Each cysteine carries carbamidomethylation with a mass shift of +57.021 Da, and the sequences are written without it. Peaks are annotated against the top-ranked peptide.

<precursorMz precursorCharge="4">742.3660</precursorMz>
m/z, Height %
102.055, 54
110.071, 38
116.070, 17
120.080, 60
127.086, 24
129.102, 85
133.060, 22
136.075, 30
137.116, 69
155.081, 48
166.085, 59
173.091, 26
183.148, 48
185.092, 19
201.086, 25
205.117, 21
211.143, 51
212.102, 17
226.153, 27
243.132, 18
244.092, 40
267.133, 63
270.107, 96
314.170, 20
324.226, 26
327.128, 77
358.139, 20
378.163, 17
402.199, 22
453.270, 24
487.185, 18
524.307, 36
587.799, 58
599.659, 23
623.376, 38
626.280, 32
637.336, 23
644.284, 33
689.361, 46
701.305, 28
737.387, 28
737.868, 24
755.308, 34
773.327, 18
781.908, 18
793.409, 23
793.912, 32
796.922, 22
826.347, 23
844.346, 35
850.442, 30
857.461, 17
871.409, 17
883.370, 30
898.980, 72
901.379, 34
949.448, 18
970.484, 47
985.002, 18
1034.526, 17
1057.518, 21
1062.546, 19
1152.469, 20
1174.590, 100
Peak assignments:
205.12 y2 +SV
949.45 y9
1174.59 y11 +PK
587.80 y11^2+
637.34 y12^2+ +V
793.91 y15^2+ +LEA
898.98 y17^2+ +PL
599.66 y17^3+
985.00 y19^2+ +GD
689.36 y20^3+ +P
201.09 b2 +EA
644.28 b6
773.33 b7 +E
901.38 b9 +AG
626.28 b6-H2O
755.31 b7-H2O
378.16 b7-H2O^2+
826.35 b8-H2O
883.37 b9-H2O
1152.47 b12-H2O
102.06 a1
173.09 a2
737.87 parent-H2O^4+
212.10 int(GPG)
270.11 int(PGD)
314.17 int(LEA)
324.23 int(PLL)
327.13 int(GPGD)
402.20 int(KTGD)
453.27 int(PLLE)
524.31 int(PLLEA)
623.38 int(PLLEAV)
Assignment: EAKEGEEAGPGDPLLEAVPKTGDEKDVSV, probability 90%
Mods: none; Molecular formula: C126H204N32O50; Mass error: -1.9 ppm; Intensity explained: 51%; Bond coverage: 11 of 28; From protein: Hsp90 co-chaperone Cdc37 (CDC37, Q16543); Location: 350-378; Stretches of unproven order: E1-A2, K3-E6, A8-G9, G11-D12, P13-L14, L15-A17, P19-K20, T21-V27, S28-V29

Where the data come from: The sample was prepared from Homo sapiens. Sample conditions: material: cell lysate; method: SILAC, Q Exactive; silac pair: MCF-10A vs MCF-7. Fragmented by HCD.